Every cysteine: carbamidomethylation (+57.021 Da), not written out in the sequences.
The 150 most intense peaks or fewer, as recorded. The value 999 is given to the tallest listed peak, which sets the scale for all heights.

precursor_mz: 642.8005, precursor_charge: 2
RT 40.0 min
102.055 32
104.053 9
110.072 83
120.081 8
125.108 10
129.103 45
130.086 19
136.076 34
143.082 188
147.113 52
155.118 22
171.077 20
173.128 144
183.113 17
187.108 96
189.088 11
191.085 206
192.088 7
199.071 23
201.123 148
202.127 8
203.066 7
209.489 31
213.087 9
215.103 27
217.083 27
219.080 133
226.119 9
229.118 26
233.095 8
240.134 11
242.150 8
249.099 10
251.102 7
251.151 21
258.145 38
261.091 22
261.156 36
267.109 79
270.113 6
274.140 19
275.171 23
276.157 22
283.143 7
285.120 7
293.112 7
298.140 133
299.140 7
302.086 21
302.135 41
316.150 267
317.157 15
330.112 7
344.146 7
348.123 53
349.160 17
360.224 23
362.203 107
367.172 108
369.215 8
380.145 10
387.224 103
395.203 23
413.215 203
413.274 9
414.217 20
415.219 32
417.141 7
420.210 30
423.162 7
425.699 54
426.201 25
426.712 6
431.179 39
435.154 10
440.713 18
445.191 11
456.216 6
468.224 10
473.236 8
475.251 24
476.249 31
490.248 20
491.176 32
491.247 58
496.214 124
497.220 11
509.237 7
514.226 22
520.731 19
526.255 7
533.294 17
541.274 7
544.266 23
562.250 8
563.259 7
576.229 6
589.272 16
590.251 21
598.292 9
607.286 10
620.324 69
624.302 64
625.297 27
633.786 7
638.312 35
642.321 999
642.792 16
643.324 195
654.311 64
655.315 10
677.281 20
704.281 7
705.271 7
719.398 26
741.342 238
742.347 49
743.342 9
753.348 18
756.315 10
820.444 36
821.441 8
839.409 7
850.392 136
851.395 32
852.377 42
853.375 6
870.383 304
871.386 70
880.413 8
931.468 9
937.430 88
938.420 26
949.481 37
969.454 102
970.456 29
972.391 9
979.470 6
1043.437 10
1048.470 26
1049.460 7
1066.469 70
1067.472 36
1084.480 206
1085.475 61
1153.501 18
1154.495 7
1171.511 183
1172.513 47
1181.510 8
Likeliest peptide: LSDVESYESQK, 99%
Mods: none; Elemental formula: C54H85N13O23; Theoretical neutral mass: 1283.5881 Da; Share of listed intensity explained: 44%; Measured neutral mass: 1283.586 Da; Order not fixed by the main ion series: none
Fragment assignments: 102.06 E immonium; 129.10 y1-H2O; 130.09 y1-NH3; 136.08 Y immonium; 147.11 y1; 173.13 a2; 183.11 b2-H2O; 187.11 int DV-CO; 189.09 int ES-CO; 199.07 int ES-H2O; 201.12 b2; 202.13 b2 iso1; 203.07 int SD; 215.10 int DV; 217.08 int ES; 229.12 int VE; 251.10 int SY; 258.15 y2-NH3; 275.17 y2; 293.11 int YE; 298.14 b3-H2O; 302.14 int SDV; 316.15 b3; 317.16 b3 iso1; 344.15 int DVE; 362.20 y3; 380.15 int ESY; 387.22 a4; 415.22 b4; 431.18 int SDVE; 473.24 y4-H2O; 491.25 y4; 526.26 b5-H2O; 544.27 b5; 654.31 y5; 655.32 y5 iso1; 741.34 y6; 742.35 y6 iso1; 852.38 y7-H2O; 853.38 y7-H2O iso1; 870.38 y7; 871.39 y7 iso1; 969.45 y8; 970.46 y8 iso1; 1066.47 y9-H2O; 1067.47 y9-H2O iso1; 1084.48 y9; 1085.48 y9 iso1; 1153.50 y10-H2O; 1154.50 y10-H2O iso1; 1171.51 y10; 1172.51 y10 iso1
Probable co-eluting peptide: SMESPDYDVNK/2 at m/z 642.77, with 219.08 b2; 261.16 y2; 348.12 b3; 360.22 y3; 435.15 b4; 475.25 y4; 638.31 y5; 850.39 y7; 937.43 y8

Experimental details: The biological material was derived from Arabidopsis thaliana. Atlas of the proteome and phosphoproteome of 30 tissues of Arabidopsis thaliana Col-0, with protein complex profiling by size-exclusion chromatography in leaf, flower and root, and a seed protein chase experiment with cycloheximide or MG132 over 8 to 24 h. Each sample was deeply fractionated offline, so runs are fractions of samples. Conditions of this sample: strain: Columbia-0; genotype: wild type. The digestion used trypsin. MS instrument: Q Exactive HF | fragmentation: HCD.